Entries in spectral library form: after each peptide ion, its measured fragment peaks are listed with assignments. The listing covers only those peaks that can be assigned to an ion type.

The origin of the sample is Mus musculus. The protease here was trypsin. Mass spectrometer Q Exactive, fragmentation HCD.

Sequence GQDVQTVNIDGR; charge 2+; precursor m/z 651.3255
-----
101.071 114 (immonium Q)
158.092 95 (a2)
169.061 372 (b2-NH3)
175.119 133 (y1)
186.087 683 (b2)
228.134 83 (int VQ)
232.140 884 (y2)
244.092 61 (int QD)
284.088 447 (b3-NH3)
301.114 999 (b3)
343.162 67 (int QDV)
347.166 179 (y3)
372.188 152 (a4)
400.182 88 (b4)
442.733 52 (y8-H2O²⁺)
460.252 85 (y4)
557.267 65 (y5-NH3)
574.294 370 (y5)
673.363 273 (y6)
774.410 617 (y7)
884.457 111 (y8-H2O)
885.446 235 (y8-NH3)
902.467 655 (y8)
1001.539 179 (y9)
1116.564 290 (y10)
-----
Reliability: high

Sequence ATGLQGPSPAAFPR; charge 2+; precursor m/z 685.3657
-----
101.071 222 (immonium Q)
120.081 107 (immonium F)
145.097 102 (a2)
155.082 109 (b2-H2O)
175.119 164 (y1)
212.103 618 (b3-H2O)
272.169 186 (y2)
299.172 85 (int GLQ)
419.237 109 (y3)
453.246 80 (b5-H2O)
490.274 103 (y4)
505.264 206 (y10-H2O²⁺)
658.363 238 (y6)
745.398 84 (y7)
842.449 598 (y8)
899.474 999 (y9)
1010.504 111 (y10-NH3)
1027.528 448 (y10)
-----
Reliability: high